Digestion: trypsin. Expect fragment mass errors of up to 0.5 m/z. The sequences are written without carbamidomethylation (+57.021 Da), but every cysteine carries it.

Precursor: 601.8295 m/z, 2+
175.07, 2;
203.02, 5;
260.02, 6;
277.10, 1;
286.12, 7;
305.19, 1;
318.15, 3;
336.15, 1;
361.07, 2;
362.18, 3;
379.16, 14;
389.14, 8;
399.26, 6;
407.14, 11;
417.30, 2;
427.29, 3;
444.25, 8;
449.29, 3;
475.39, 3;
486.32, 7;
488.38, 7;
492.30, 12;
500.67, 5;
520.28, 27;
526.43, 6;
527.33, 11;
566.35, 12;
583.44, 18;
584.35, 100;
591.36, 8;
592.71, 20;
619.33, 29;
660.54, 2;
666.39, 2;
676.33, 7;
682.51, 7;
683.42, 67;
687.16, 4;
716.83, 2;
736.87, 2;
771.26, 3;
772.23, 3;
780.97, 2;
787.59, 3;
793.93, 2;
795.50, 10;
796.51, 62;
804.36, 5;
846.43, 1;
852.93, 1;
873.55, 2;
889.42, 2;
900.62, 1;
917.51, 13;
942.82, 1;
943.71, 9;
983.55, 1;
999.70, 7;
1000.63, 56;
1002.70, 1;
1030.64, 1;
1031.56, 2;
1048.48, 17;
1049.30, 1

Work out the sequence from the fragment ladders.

The precursor sits at m/z 601.8295 with charge 2+, so the neutral mass is 1201.644 Da.

In the y series, reading runs from the C-terminus and begins at water plus a proton (19.018):
y? 286.12: +267.10 = a stretch that the mass alone does not identify
y? 399.26: +113.14 = L/I
y? 527.33: +128.07 = K/Q
y? 584.35: +57.02 = G
y? 683.42: +99.07 = V
y? 796.51: +113.09 = L/I
y? 943.71: +147.20 = F
y? 1000.63: +56.92 = G
From the end of the y ladder to the whole peptide (MH+): 202.02 = a gap that fits A + M, or D + S, or T + T (order open)

Take a proton (1.007) as the start and read the b series from the N-terminus:
b2 203.02: +202.01 = a gap that fits A + M, or D + S, or T + T (order open)
b3 260.02: +57.00 = G
b4 407.14: +147.12 = F
b5 520.28: +113.14 = L/I
b6 619.33: +99.05 = V
b7 676.33: +57.00 = G
b8 804.36: +128.03 = K/Q
b9 917.51: +113.15 = L/I
b10 1048.48: +130.97 = M
Between the last b ion and the whole peptide (MH+ - H2O): 136.16 = a stretch that the mass alone does not identify

From these steps alone: [202.01]GFLVG(K/Q)LM[136.16]. Mass does not tell L from I, so L stands for either.

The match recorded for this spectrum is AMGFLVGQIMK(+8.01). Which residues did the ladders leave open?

202.01 = AM (calculated 202.078)
136.16 = K(+8.01) (calculated 136.109)
Its calculated mass is 1201.644 Da, and the precursor gives 1201.644.

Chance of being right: 99%
Fragment annotation: a2 at 175.07, b2 at 203.02, b3 at 260.02, y2 at 286.12, a4 at 379.16, b4-18 at 389.14, y3 at 399.26, b4 at 407.14, a5 at 492.30, b5 at 520.28, y4 at 527.33, y10(2+) or y5-18 at 566.35, y5 at 584.35, a6 at 591.36, precursor-18(2+) at 592.71, b6 at 619.33, b7 at 676.33, y6 at 683.42, y7 at 796.51, b8 at 804.36, b9 at 917.51, y8 at 943.71, y9 at 1000.63, b10-17 at 1031.56, b10 at 1048.48, b10+i at 1049.30